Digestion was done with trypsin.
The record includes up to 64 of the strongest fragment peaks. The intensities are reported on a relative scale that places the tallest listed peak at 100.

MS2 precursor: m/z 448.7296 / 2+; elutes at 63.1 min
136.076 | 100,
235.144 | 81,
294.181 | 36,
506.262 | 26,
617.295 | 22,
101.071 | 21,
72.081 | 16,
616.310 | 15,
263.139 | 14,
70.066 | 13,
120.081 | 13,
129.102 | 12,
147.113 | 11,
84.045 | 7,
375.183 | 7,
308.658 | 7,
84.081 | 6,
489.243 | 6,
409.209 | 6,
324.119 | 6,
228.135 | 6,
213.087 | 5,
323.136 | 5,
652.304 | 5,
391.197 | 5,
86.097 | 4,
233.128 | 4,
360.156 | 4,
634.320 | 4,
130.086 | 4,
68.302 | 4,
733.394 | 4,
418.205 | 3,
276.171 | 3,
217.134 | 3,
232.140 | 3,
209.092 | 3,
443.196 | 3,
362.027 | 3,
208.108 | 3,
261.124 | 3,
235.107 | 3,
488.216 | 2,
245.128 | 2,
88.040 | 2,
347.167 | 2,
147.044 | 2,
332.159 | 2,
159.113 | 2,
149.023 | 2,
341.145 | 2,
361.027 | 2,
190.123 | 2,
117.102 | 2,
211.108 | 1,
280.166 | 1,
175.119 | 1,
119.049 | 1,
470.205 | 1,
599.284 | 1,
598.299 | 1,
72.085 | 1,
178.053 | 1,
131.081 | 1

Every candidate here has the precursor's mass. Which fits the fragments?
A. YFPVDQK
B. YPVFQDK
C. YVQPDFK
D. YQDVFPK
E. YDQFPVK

Candidate C.

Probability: 99%
Labelled peaks:
y1 147.113
y2 294.181
y3 409.209
y4 506.262
y5 634.320
y6 733.394
b2 263.139
b3 391.197
y1-H2O 129.102
y1-NH3 130.086
y2-H2O 276.171
y5-H2O 616.310
y5-NH3 617.295
y5-H2O++ 308.658
b2-H2O 245.128
a2 235.144
internal PD 213.087
internal VQ 228.135
internal QPD 341.145
internal PDF 360.156
internal QPDF 488.216
P immonium 70.066
V immonium 72.081
Q-NH3 immonium 84.045
K-NH3 immonium 84.081
D immonium 88.040
Q immonium 101.071
F immonium 120.081
Y immonium 136.076